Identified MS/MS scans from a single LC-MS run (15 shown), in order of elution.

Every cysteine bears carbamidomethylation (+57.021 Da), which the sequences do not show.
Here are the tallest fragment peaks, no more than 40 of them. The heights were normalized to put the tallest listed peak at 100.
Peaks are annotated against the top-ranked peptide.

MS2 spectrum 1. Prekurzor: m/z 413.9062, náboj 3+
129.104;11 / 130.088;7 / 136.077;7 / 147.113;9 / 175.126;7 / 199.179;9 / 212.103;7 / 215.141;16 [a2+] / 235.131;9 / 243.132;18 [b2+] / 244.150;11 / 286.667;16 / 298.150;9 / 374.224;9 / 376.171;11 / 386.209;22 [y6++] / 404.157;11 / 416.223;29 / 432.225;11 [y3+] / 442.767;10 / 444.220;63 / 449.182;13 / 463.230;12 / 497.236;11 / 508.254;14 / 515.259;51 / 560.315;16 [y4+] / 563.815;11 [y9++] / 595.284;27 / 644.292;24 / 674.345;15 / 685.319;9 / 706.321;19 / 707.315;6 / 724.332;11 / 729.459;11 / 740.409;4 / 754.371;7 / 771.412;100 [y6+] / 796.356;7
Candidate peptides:
* IEIIPNKQER	confident, 99%

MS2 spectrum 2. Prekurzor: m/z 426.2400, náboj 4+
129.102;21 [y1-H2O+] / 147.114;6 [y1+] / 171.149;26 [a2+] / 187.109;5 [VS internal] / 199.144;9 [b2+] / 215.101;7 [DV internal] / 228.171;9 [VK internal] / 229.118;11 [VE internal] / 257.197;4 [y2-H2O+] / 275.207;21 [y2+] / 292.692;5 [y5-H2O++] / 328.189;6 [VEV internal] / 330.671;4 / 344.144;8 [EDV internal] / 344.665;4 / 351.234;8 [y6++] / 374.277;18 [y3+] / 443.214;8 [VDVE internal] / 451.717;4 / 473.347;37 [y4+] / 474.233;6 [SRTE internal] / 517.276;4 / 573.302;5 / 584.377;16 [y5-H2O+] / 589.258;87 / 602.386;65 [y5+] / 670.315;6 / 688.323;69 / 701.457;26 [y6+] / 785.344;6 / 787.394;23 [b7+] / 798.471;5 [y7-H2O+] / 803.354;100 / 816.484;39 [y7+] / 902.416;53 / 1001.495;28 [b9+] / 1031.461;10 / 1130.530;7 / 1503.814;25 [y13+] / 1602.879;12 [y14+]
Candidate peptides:
* VVSRTEDVDVEVVKK	confident, 99%

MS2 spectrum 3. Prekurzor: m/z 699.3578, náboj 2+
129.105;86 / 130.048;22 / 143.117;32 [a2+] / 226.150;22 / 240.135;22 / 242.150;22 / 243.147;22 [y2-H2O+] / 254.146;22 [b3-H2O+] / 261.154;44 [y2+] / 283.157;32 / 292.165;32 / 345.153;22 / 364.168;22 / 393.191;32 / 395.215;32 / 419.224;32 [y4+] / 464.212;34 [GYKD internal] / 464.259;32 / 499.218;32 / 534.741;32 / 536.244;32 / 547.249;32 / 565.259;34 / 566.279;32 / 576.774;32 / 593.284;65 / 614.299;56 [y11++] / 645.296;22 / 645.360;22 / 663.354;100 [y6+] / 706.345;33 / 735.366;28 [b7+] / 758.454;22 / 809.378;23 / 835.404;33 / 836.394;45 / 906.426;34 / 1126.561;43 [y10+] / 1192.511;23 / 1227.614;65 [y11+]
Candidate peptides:
* AVTGYKDPFTGNK	probable, 90%

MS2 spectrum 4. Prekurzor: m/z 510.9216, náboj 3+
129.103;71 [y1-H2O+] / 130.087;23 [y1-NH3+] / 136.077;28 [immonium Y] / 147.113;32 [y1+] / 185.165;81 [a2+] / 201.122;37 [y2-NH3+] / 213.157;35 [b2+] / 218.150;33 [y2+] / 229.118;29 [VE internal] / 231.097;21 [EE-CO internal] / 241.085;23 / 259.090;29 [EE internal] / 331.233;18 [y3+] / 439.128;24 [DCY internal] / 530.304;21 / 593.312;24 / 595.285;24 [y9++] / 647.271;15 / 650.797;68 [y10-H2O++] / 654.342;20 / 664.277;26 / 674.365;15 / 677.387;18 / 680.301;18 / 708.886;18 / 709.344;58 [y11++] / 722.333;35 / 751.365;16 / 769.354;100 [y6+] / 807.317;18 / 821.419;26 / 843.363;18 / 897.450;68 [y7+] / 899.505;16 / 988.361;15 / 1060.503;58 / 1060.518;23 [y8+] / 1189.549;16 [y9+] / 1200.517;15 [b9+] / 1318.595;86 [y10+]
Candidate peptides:
* IVEEYKDCYLAK	confident, 99%

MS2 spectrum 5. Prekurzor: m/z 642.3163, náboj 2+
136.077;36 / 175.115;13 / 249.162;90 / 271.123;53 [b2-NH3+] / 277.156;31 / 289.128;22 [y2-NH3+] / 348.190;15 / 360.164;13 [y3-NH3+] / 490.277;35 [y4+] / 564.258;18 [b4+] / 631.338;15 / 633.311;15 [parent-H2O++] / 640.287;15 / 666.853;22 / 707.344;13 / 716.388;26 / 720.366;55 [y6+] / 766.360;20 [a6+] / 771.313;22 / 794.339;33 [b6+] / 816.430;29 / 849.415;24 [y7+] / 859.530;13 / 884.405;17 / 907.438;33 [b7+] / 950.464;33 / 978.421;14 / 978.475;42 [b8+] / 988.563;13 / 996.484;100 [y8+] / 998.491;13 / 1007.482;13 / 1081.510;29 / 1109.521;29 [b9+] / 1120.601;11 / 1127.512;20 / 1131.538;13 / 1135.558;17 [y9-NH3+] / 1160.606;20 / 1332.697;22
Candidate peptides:
* MRFETELAMR	confident, 99%

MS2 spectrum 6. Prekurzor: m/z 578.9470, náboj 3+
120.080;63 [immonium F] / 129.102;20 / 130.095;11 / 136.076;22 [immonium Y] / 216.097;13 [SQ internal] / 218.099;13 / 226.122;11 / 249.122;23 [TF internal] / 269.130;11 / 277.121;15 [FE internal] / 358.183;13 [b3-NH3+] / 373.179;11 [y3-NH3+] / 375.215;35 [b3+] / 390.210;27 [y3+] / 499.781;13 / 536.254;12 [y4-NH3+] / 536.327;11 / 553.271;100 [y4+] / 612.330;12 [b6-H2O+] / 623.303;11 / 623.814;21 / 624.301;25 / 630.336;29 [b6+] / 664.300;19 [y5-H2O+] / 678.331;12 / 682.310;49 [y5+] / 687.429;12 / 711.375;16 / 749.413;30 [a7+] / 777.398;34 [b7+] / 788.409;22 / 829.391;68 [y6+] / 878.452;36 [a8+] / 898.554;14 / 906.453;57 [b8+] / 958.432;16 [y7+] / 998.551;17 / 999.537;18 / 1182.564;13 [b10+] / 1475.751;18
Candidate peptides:
* FARPGTFEFEYSQR	confident, 99%

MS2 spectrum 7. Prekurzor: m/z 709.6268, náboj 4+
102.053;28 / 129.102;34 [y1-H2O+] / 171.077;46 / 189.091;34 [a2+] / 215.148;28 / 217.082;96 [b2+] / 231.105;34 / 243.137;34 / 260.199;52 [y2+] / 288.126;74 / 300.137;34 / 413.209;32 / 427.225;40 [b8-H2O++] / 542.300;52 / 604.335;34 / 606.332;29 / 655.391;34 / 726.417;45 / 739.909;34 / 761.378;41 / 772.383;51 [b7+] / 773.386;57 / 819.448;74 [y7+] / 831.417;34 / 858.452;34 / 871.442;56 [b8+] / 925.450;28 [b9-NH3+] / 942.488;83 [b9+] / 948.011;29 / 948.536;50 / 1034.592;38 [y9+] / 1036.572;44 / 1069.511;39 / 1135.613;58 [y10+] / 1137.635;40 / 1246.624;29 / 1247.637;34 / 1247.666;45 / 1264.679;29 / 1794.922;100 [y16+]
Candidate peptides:
* SEAINKEVAVSTETLQTSKSEITELK	probable, 90%

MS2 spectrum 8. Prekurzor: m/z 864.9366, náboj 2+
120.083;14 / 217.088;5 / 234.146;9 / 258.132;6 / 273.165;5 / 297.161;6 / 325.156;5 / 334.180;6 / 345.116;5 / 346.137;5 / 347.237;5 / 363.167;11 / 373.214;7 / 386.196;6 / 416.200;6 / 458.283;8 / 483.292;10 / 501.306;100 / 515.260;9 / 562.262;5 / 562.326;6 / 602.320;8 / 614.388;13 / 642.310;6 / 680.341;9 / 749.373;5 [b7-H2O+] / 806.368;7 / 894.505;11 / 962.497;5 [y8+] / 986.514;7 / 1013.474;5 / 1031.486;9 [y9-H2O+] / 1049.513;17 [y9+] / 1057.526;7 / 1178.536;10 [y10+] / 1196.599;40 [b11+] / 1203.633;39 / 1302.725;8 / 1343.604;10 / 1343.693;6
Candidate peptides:
* VPPEKESETQAKEEK	probable, 90%

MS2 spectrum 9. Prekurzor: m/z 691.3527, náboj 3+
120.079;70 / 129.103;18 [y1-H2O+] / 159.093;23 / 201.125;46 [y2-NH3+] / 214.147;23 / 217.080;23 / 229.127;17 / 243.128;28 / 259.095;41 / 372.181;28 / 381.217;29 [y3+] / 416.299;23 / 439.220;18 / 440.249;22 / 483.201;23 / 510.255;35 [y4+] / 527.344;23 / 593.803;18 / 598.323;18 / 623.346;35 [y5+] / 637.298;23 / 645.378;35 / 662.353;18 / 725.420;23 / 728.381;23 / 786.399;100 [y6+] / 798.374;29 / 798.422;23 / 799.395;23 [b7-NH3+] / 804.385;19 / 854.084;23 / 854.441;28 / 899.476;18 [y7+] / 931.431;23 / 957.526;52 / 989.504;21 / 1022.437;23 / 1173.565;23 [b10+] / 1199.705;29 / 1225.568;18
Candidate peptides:
* TEKQLESIDELYLEYAK	probable, 90%

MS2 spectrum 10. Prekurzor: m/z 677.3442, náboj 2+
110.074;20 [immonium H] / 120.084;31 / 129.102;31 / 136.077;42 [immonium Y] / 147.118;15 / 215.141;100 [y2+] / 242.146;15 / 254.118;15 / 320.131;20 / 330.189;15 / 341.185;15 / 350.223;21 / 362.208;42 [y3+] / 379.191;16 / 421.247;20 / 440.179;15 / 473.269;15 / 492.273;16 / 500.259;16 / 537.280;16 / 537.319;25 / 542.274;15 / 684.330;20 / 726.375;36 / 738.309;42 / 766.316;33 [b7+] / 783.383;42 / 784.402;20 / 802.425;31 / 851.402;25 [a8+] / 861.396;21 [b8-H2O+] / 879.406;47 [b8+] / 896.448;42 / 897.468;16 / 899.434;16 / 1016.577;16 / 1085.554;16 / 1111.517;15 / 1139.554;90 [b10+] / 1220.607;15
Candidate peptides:
* SSYFSGHILFPV	probable, 90%

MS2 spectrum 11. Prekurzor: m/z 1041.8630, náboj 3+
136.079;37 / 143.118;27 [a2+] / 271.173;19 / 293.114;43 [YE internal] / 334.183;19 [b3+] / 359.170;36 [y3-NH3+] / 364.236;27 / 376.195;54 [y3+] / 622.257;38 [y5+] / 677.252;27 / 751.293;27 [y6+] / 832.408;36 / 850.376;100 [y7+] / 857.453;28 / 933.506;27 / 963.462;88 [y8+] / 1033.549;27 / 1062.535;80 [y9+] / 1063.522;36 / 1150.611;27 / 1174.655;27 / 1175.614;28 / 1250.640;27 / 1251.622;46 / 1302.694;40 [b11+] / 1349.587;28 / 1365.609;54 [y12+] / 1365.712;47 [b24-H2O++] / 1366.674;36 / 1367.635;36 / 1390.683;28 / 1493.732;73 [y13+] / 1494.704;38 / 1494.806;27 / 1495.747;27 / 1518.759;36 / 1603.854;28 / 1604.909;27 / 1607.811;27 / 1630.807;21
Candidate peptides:
* AVYEAELRELQSQIKDTSVIVEMDNSR	probable, 90%

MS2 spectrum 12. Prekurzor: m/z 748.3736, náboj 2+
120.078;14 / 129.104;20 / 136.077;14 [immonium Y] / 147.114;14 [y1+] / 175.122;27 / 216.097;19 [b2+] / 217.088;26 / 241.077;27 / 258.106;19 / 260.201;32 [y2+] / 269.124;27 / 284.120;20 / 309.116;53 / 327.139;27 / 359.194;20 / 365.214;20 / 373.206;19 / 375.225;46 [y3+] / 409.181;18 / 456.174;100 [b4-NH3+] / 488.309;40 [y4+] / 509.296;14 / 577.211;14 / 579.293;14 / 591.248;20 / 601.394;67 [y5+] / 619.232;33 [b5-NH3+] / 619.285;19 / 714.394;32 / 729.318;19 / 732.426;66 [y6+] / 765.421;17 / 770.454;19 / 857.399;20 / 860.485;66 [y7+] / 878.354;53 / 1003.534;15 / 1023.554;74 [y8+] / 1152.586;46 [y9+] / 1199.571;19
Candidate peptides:
* QSQEYQMLLDIK	confident, 99%

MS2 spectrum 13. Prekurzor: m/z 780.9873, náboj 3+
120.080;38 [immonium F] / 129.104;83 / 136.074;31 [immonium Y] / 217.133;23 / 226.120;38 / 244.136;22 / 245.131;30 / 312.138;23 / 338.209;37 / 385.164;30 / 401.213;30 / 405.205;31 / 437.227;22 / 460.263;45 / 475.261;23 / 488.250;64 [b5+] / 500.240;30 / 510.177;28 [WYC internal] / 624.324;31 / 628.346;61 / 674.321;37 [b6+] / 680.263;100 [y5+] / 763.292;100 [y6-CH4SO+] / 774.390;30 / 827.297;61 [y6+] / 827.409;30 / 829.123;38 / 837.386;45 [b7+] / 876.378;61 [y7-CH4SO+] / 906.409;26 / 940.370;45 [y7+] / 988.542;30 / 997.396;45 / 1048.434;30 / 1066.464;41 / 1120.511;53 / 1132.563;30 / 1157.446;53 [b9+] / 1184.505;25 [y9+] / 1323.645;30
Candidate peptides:
* SPFGVWYCCPFLM(ox)GQCCR	probable, 90%

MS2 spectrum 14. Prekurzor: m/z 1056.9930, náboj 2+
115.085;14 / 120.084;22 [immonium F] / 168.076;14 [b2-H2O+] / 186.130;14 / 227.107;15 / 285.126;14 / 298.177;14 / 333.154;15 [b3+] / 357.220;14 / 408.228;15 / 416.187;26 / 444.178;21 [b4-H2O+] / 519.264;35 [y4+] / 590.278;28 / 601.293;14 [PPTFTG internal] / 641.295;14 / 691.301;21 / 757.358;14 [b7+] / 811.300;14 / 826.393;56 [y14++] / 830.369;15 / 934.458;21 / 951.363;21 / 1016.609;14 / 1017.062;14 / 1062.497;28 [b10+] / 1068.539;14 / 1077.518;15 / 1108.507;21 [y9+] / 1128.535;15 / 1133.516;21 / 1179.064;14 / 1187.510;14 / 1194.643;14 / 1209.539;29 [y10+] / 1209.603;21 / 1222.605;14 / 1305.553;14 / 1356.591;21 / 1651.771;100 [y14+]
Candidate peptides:
* QGFEPPTFTGWFQAWDAK	probable, 90%

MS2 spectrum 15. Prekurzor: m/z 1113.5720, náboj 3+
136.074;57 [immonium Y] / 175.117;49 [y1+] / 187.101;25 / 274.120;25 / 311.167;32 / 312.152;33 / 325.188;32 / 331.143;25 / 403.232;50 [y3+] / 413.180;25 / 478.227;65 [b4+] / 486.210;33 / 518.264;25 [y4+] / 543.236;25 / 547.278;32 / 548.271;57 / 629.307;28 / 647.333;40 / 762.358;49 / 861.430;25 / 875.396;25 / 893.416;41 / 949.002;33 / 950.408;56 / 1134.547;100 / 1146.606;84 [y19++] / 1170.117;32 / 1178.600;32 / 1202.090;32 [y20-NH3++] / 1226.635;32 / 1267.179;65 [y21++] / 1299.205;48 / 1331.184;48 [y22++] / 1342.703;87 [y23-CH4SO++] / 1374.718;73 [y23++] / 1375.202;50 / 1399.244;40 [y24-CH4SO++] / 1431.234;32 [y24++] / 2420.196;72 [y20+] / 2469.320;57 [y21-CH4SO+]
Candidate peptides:
* YSVQLSQLQAFINNLELELSQVRM(ox)DIDR	probable, 90%

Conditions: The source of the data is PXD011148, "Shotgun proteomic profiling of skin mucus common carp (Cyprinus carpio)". Sample from Cyprinus carpio. The study examines how common carp skin mucus proteins change after exposure to the ciliate parasite Ichthyophthirius multifiliis. Fish were exposed by cohabitation with naturally infected gourami, and their skin mucus was sampled at 1 and 9 days post-exposure, alongside non-exposed controls (3 fish per group). Experimental condition: material: skin mucus; treatment: Ichthyophthirius multifiliis exposure by cohabitation; time: 1 day post-exposure; group: exposed 1 day. Digested with trypsin. Source instrument: TripleTOF 5600.